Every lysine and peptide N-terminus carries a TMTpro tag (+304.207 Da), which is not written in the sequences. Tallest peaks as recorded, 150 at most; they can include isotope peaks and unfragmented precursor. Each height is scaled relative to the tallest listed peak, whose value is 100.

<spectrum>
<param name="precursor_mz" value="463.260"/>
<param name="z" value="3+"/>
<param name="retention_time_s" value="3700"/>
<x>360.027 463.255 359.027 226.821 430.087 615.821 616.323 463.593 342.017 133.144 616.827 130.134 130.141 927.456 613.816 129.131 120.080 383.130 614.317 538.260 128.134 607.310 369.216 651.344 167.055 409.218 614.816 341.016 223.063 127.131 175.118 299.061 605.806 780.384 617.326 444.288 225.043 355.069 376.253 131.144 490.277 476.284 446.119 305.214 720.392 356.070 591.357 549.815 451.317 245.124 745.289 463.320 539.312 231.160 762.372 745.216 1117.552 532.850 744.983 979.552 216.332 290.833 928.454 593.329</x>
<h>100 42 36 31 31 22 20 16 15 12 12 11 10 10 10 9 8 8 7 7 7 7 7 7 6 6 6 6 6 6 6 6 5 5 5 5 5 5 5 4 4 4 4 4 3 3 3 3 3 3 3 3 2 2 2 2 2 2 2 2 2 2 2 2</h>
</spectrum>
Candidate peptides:
* RFELEFSR [99%]
PTMs: only the fixed ones | Explained intensity: 33% | Cleavages seen: 6 of 7 | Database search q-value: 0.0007 | Residues whose order the peaks leave open: F6-S7
Peaks accounted for: 175.12 [y1], 409.22 [y3], 538.26 [y4], 651.34 [y5], 780.38 [y6], 927.46 [y7], 231.16 [b1(2+)], 369.22 [b3(2+)], 979.55 [b5], 490.28 [b5(2+)], 245.12 [y2-17], 762.37 [y6-18], 591.36 [b2-17], 720.39 [b3-17], 463.26 [prec(3+)], 120.08 [immonium F], 305.21 [cleaved tag], 127.13 [reporter], 128.13 [reporter], 129.13 [reporter], 130.13 [reporter], 130.14 [reporter], 131.14 [reporter], 133.14 [reporter], 463.59 [prec(3+) M+1], 928.45 [y7 M+1]

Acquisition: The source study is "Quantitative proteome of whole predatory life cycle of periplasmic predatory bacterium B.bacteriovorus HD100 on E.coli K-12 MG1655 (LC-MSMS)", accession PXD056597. Source organism: Bdellovibrio bacteriovorus HD100. Sample details: strain: HD100 and K-12 MG1655; material: cell pellet; genotype: wild type; medium: Ca/HEPES buffer. Proteolysis was carried out with trypsin. The measurements were made on Orbitrap Fusion Lumos.